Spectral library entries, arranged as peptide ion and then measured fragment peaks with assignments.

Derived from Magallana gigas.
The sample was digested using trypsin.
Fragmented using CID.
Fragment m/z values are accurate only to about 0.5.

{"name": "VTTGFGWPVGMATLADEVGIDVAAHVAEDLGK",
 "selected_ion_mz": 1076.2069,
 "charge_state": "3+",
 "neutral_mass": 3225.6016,
 "msms": [[531.40, 1], [549.32, 1], [555.56, 1], [614.29, 1], [615.40, 1], [632.43, 2], [713.36, 9, "y7-H2O"], [714.45, 3], [721.52, 1], [731.41, 5], [732.45, 2], [749.43, 4, "b7"], [827.31, 2], [889.15, 2], [905.19, 1], [945.53, 1], [957.11, 1], [976.85, 1], [1003.69, 5], [1004.35, 5], [1009.77, 9, "y30+++"], [1012.30, 2], [1047.90, 3, "y21++"], [1064.47, 5], [1113.05, 1], [1113.76, 1], [1132.62, 1], [1141.85, 10, "y23++"], [1142.62, 2], [1191.35, 2], [1192.40, 2], [1224.86, 1], [1230.42, 2], [1231.46, 3], [1239.92, 100, "y25++"], [1240.73, 43], [1241.83, 1], [1246.07, 1], [1332.96, 9, "y26++"], [1333.78, 5], [1361.54, 19, "y27++"], [1362.36, 10], [1434.98, 3, "y28++"], [1435.84, 2], [1464.06, 1], [1513.99, 2], [1514.95, 1]]}
Confidence: 99%

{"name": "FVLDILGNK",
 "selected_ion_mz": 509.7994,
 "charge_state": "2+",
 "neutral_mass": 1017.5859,
 "msms": [[219.20, 25, "a2"], [220.18, 2], [227.25, 2], [247.25, 24, "b2"], [253.82, 2], [283.25, 2], [294.30, 5], [315.35, 2], [318.33, 7, "y3"], [341.34, 3], [357.36, 2], [360.39, 5, "b3"], [386.93, 4], [396.30, 3], [404.13, 3], [407.41, 5], [422.45, 3], [424.47, 6], [431.41, 7, "y4"], [439.79, 8], [452.43, 4], [460.12, 2], [464.27, 2], [465.36, 2], [472.48, 5], [474.42, 3], [475.35, 9, "b4"], [479.86, 5], [481.33, 4], [482.43, 3], [484.47, 3], [486.45, 4], [488.67, 7], [489.51, 4], [490.52, 2], [491.29, 5], [492.22, 10], [493.57, 5], [494.57, 2], [495.43, 4], [497.97, 20], [498.94, 4], [500.56, 13], [501.42, 5], [504.19, 2], [527.02, 2], [544.47, 7, "y5"], [550.34, 3], [551.38, 3], [552.18, 4], [553.90, 5], [557.62, 2], [560.62, 2], [561.35, 3], [579.29, 2], [581.99, 5], [583.20, 3], [586.44, 8], [588.42, 7, "b5"], [594.27, 2], [594.96, 3], [600.42, 4], [601.38, 3], [612.18, 2], [613.16, 3], [614.06, 2], [616.75, 2], [617.66, 4], [619.57, 2], [622.24, 3], [623.46, 3], [624.62, 2], [629.66, 3], [632.46, 4], [642.55, 2], [648.39, 2], [650.27, 6], [651.25, 5], [659.46, 18, "y6"], [660.49, 4, "y6 isotope"], [661.58, 5], [662.53, 2], [664.51, 10], [676.56, 4], [677.56, 2], [679.40, 2], [682.31, 2], [689.02, 5], [690.18, 3], [691.39, 3], [697.64, 2], [701.49, 10, "b6"], [702.54, 2, "b6 isotope"], [772.53, 100, "y7"], [773.52, 19, "y7 isotope"], [789.47, 2], [790.50, 5], [791.51, 6], [871.58, 2, "y8"], [873.51, 2]]}
Confidence: 99%

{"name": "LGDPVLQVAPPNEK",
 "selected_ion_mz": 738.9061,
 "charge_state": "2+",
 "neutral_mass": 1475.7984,
 "msms": [[371.28, 2], [438.32, 2], [456.39, 2], [482.30, 3, "b5"], [487.31, 2], [513.23, 2], [528.32, 2], [537.36, 3], [566.30, 5, "y5-H2O"], [567.33, 3], [584.30, 100, "y5"], [585.28, 17, "y5 isotope"], [590.50, 4], [595.31, 9, "b6"], [596.52, 20, "y11++"], [608.38, 3], [616.39, 3], [625.43, 3], [638.35, 3, "y6-NH3"], [639.42, 2], [647.31, 3], [648.43, 2], [653.61, 2], [655.38, 22, "y6"], [656.41, 4, "y6 isotope"], [673.98, 5], [675.05, 3], [675.87, 2], [679.37, 2], [681.10, 3], [682.84, 4], [686.21, 2], [697.41, 3], [698.32, 2], [700.58, 2], [706.47, 2], [707.63, 2], [709.54, 2], [712.17, 3], [715.43, 2], [716.39, 2], [717.38, 3], [720.56, 9], [721.41, 15], [722.32, 2], [723.48, 10, "b7"], [724.48, 4, "b7 isotope"], [726.67, 6], [727.47, 5], [729.57, 57, "p-H2O++"], [730.40, 16], [754.43, 8, "y7"], [755.51, 3, "y7 isotope"], [761.41, 6], [777.71, 2], [780.39, 2], [794.57, 2], [798.13, 2], [799.30, 3], [804.29, 2], [805.50, 2, "b8-NH3"], [822.46, 17, "b8"], [823.46, 6, "b8 isotope"], [833.67, 5], [840.47, 2], [843.66, 2], [848.53, 2], [849.53, 2], [851.47, 2], [857.52, 3], [864.42, 2, "y8-H2O"], [865.39, 3], [874.36, 5], [875.55, 4], [876.47, 4], [882.50, 12, "y8"], [883.53, 4, "y8 isotope"], [890.62, 2], [893.50, 82, "b9"], [894.52, 29, "b9 isotope"], [895.59, 2], [932.65, 3], [945.58, 5], [946.60, 4], [947.52, 3], [948.51, 4], [949.55, 3], [970.59, 2], [992.45, 11], [995.50, 6, "y9"], [996.47, 3, "y9 isotope"], [1020.57, 2], [1034.82, 2], [1052.46, 3], [1062.57, 2], [1073.52, 3], [1074.62, 3], [1121.61, 2], [1191.69, 2], [1242.59, 2]]}
Confidence: 99%

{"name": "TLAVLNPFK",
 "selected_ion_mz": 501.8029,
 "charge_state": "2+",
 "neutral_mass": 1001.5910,
 "msms": [[187.21, 27, "a2"], [188.12, 2], [215.19, 25, "b2"], [216.21, 2], [286.32, 9, "b3"], [341.35, 2], [351.36, 4], [355.60, 1], [356.44, 1], [357.37, 5, "a4"], [359.40, 2], [361.11, 2], [367.39, 2], [373.23, 2, "y3-H2O"], [385.35, 15, "b4"], [386.21, 2, "b4 isotope"], [387.29, 1], [391.47, 5, "y3"], [394.96, 3, "y7++"], [401.12, 1], [417.28, 1], [420.65, 1], [435.27, 1], [439.36, 1], [445.14, 1], [450.39, 3], [451.46, 4, "y8++"], [452.44, 1], [453.60, 2], [454.51, 1], [456.20, 1], [457.41, 2], [458.42, 2], [459.51, 1], [462.50, 1], [466.48, 3], [467.14, 4], [470.38, 3, "a5"], [471.32, 3], [472.32, 2], [473.40, 2], [474.22, 2], [475.46, 2], [478.21, 1], [480.45, 11, "b5-H2O"], [481.38, 2, "b5-H2O isotope"], [483.37, 5], [484.34, 18], [485.36, 2], [486.38, 2], [487.43, 3], [488.31, 2], [489.71, 4], [492.60, 47, "p-H2O++"], [493.48, 15], [494.95, 1], [531.35, 1], [535.04, 3], [536.22, 1], [544.03, 2], [546.42, 3], [561.57, 1], [563.42, 2], [564.58, 1], [573.03, 1], [584.50, 2], [588.76, 1], [592.88, 1], [595.75, 3], [602.54, 1], [612.52, 4, "b6"], [613.62, 1, "b6 isotope"], [617.11, 2], [618.43, 29, "y5"], [619.43, 7, "y5 isotope"], [620.48, 1], [621.90, 2], [630.40, 1], [631.45, 2], [634.32, 4], [635.45, 2], [636.60, 2], [638.66, 1], [641.42, 2], [642.34, 2], [643.56, 2], [644.62, 1], [652.63, 8], [660.35, 3], [673.66, 7], [695.81, 2], [717.52, 20, "y6"], [718.52, 5, "y6 isotope"], [745.44, 2], [746.46, 1], [759.47, 2], [777.61, 2], [788.55, 100, "y7"], [789.54, 29, "y7 isotope"], [856.52, 2]]}
Confidence: 99%

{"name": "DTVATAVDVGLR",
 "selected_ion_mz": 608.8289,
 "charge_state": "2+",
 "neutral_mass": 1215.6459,
 "msms": [[242.21, 7], [288.25, 5], [298.25, 5, "b3-H2O"], [316.29, 5, "b3"], [345.36, 10, "y3"], [387.28, 9, "b4"], [409.98, 15], [444.37, 5, "y4"], [470.29, 5, "b5-H2O"], [473.51, 5], [488.23, 7, "b5"], [488.86, 6], [493.21, 4], [500.71, 5], [502.52, 10], [516.32, 13], [523.37, 5], [532.65, 7], [541.31, 11, "b6-H2O or y5-H2O"], [545.15, 6], [559.32, 28, "y5 or b6"], [561.50, 7], [565.55, 6], [567.39, 5], [572.29, 6], [573.41, 28], [574.51, 5], [575.67, 7], [576.68, 7], [580.46, 6], [581.52, 7], [582.59, 11], [585.33, 4], [586.48, 10], [587.50, 10], [589.09, 5], [590.38, 22], [591.40, 19], [592.37, 7], [593.89, 7], [595.13, 7], [596.26, 18], [597.33, 14], [599.71, 100, "p-H2O++"], [600.42, 17], [602.25, 4], [631.40, 6], [632.51, 6], [640.30, 5], [652.53, 5], [656.47, 5], [658.44, 33, "y6"], [659.54, 5, "y6 isotope"], [674.50, 4], [678.96, 4], [684.47, 5], [690.80, 5], [692.30, 6], [698.36, 5], [700.53, 4], [701.41, 10], [703.42, 5], [715.63, 5], [717.55, 4], [724.25, 5], [726.21, 4], [727.20, 4], [729.48, 21, "y7"], [730.54, 5, "y7 isotope"], [731.57, 9], [732.60, 5], [738.52, 5], [744.61, 6], [749.49, 5], [757.42, 5], [762.58, 6], [772.63, 5], [773.50, 6, "b8"], [782.01, 9], [791.53, 5], [798.68, 8], [799.62, 5], [802.85, 4], [804.73, 4], [806.64, 12], [807.63, 8], [818.53, 4], [819.41, 6], [830.51, 22, "y8"], [838.51, 9], [845.25, 4], [854.50, 4, "b9-H2O"], [872.47, 8, "b9"], [876.46, 9], [901.51, 16, "y9"], [929.49, 6, "b10"], [945.51, 8], [946.53, 14], [975.51, 15], [976.47, 4]]}
Confidence: 99%